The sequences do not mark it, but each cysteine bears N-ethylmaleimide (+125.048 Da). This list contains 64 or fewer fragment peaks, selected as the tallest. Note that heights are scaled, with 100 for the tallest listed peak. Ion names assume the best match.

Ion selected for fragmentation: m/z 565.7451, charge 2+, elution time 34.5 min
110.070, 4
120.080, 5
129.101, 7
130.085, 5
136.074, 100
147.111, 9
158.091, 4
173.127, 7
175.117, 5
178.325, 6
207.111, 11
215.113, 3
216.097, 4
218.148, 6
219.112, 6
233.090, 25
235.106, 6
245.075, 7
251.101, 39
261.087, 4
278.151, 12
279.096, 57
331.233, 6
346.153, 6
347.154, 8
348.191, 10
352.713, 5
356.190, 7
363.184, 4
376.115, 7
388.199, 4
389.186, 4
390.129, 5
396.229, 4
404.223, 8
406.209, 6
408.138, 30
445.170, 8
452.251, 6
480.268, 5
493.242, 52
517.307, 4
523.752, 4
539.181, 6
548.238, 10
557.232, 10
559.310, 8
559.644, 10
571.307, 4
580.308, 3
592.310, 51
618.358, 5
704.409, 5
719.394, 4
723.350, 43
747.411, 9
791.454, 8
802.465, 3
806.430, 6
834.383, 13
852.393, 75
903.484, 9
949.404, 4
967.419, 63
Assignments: 147.111: y1+ | 278.151: y2+ | 406.209: y3+ | 493.242: y4+ | 592.310: y5+ | 723.350: y6+ | 852.393: y7+ | 967.419: y8+ | 279.096: b2+ | 408.138: b3+ | 539.181: b4+ | 129.101: y1-H2O+ | 130.085: y1-NH3+ | 388.199: y3-H2O+ | 389.186: y3-NH3+ | 834.383: y7-H2O+ | 949.404: y8-H2O+ | 261.087: b2-H2O+ | 390.129: b3-H2O+ | 251.101: a2+ | 557.232: p-NH3++ | 216.097: internal-SQ | 245.075: internal-DE | 376.115: internal-DEM | 136.074: immonium Y
Candidates:
  YDEMVSQMK | 99%
Modifications: none
Elemental formula: C47H75N11O17S2
Neutral mass: 1129.476 Da
Residues whose order the peaks leave open: none

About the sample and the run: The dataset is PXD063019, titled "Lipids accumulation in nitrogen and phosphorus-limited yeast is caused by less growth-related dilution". The study's record names Yarrowia lipolytica and Rhodotorula toruloides. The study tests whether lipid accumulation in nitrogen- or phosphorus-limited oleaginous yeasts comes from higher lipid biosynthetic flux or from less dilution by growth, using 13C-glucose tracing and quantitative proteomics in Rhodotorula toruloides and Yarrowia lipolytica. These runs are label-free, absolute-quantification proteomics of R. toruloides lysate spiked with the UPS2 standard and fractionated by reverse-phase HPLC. The sample: strain: IFO0880; material: cells; method: label-free data-dependent acquisition, Orbitrap Fusion Lumos. Enzyme used for proteolysis: trypsin. Frag. method: HCD.